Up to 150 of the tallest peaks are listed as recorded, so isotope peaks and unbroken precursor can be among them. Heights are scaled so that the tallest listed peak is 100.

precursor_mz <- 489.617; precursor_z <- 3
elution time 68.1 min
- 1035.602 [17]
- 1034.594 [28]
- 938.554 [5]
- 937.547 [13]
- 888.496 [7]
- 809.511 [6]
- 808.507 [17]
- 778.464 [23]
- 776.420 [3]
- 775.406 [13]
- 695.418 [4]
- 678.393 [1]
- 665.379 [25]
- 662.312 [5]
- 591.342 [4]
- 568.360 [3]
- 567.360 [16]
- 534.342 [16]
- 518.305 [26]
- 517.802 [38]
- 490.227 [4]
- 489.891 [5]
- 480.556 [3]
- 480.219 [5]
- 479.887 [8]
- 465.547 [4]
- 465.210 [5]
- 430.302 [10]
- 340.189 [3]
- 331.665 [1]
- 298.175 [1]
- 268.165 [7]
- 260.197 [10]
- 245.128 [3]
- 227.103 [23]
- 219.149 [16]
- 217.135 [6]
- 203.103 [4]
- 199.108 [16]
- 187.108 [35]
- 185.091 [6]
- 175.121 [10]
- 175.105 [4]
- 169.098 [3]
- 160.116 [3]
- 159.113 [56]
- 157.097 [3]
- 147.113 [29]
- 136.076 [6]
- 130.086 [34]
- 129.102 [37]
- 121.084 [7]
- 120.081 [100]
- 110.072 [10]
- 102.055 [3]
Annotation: y(1) +K 147.113; y(2) +L 260.197; y(4) +GL 430.302; y(5) +H 567.360; y(6) +Q 695.418; y(7) +L 808.507; y(8) +E 937.547; y(9) +P 1034.594; y(9)++ 517.802; y(10)++ +F 591.342; b(2) +VS 187.108; y(1)-H2O 129.102; y(1)-NH3 130.086; y(6)-NH3 678.393; b(2)-H2O 169.098; b(3)-H2O 268.165; a(2) 159.113; int. PE-CO 199.108; int. FP-CO 217.135; int. PE 227.103; int. FP 245.128; int. PEL 340.189; imm. E 102.055; imm. H 110.072; imm. F 120.081; imm. F isotope 121.084; a(2) isotope 160.116; y(9)++ isotope 518.305; y(5) isotope 568.360; y(7) isotope 809.511; y(8) isotope 938.554; y(9) isotope 1035.602
Candidate: VSVFPELQHGLLK (confident)
Mods: none | Molecular formula: C69H111N17O18 | Share of listed intensity explained: 76% | Cleavages seen: 10 of 12 | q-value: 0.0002 | Measured neutral mass: 1465.829 Da | Order taken from the database: V1-S2, G10-L11

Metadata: Source organism: Arabidopsis thaliana. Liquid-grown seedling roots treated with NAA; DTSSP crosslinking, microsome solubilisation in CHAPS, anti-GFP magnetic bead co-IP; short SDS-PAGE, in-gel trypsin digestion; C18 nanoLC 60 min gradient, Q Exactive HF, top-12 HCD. Sample conditions: strain: Col-0; material: roots; treatment: naphthyl acetic acid; dose: 5 µM; time: 3 days after treatment (17 days growth); medium: 0.3x Murashige and Skoog, 1% sucrose, liquid; extract: anti-GFP co-immunoprecipitation of crosslinked microsomes. The sample was digested using trypsin.